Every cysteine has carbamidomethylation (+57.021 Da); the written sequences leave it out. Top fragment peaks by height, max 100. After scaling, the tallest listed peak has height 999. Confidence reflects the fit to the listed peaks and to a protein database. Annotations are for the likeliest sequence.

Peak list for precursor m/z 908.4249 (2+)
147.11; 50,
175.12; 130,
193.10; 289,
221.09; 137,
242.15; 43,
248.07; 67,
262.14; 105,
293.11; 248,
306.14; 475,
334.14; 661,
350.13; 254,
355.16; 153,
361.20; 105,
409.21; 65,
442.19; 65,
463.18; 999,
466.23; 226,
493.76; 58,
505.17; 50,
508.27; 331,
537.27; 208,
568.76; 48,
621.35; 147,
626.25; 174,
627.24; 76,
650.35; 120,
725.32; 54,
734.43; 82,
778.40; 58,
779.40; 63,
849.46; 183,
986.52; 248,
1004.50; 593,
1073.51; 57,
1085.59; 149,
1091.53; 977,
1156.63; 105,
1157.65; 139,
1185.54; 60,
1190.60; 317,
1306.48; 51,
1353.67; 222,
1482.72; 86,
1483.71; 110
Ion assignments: y1+ 147.11 | int GY-CO 193.10 | int GY 221.09 | int QL 242.15 | y2+ 262.14 | int YE 293.11 | a3+ 306.14 | b3+ 334.14 | int GYE 350.13 | int PEQ 355.16 | y3+ 409.21 | int SPEQ 442.19 | b4+ 463.18 | y4+ 466.23 | y5+ 537.27 | b5+ 626.25 | y6+ 650.35 | b6+ 725.32 | y9+ 1004.50 | y10+ 1091.53 | y11+ 1190.60 | y12+ 1353.67
Likeliest peptide: [+42.0106]-AGYEYVSPEQLAGFDK (confidence 0.99)
Formula: C83H118N18O28; Error: -0.6 ppm; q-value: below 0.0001; Protein match: Ethanolaminephosphotransferase 1 (SELENOI, Q9C0D9); Residues: 2-17; Protein's organism: Homo sapiens; Neutral mass: 1814.835 Da; Order not fixed by the main ion series: A1-Y3, P8-Q10

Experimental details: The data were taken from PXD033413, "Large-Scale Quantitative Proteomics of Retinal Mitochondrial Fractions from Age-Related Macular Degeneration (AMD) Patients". The sample was prepared from Homo sapiens. Sample details: material: retinal pigment epithelium, organelle-enriched fraction; clinical group: no AMD (Minnesota Grading System stage 1). Proteolysis: trypsin. Measurements were performed with Orbitrap Fusion Lumos as the instrument.